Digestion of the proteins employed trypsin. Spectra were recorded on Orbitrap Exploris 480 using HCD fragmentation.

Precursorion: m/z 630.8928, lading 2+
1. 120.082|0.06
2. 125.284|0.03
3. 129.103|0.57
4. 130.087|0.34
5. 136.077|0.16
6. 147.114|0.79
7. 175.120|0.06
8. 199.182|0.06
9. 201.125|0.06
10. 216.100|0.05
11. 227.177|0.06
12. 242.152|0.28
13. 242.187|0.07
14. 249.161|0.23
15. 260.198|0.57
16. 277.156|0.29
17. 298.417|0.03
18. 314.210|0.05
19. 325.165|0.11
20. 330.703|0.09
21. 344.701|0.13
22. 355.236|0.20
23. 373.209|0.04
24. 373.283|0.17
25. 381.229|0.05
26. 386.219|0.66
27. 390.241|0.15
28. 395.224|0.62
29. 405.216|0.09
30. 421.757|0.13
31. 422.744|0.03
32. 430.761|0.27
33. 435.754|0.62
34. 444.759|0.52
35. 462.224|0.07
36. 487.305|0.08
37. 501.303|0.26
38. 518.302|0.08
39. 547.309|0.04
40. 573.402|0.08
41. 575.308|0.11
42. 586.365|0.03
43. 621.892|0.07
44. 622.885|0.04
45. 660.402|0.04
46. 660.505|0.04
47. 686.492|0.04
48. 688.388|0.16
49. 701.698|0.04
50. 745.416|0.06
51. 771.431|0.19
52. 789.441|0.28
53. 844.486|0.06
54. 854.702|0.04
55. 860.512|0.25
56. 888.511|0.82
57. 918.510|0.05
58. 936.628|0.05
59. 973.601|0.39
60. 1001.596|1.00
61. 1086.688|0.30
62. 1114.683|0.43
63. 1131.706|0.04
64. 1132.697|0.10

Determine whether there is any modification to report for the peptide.
Yes, specifically cyclisation to pyroglutamate on the N-terminus.

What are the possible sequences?
[-17.0265]-QGRHLLTVLLK
Certainty: firm, 99%

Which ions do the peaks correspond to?
129.103 → y1-H2O
130.087 → y1-NH3
147.114 → y1
199.182 → int LL-CO
201.125 → int TV
227.177 → int LL
242.187 → y2-H2O
260.198 → y2
314.210 → int LTV
325.165 → b3
344.701 → b6++
373.283 → y3
386.219 → b7-H2O++
395.224 → b7++
435.754 → b8-H2O++
444.759 → b8++
462.224 → b4
501.303 → b9++
573.402 → y5
575.308 → b5
621.892 → precursor-H2O++
660.402 → a6
686.492 → y6
688.388 → b6
771.431 → b7-H2O
789.441 → b7
860.512 → a8
888.511 → b8
936.628 → y8
973.601 → a9
1001.596 → b9
1086.688 → a10
1114.683 → b10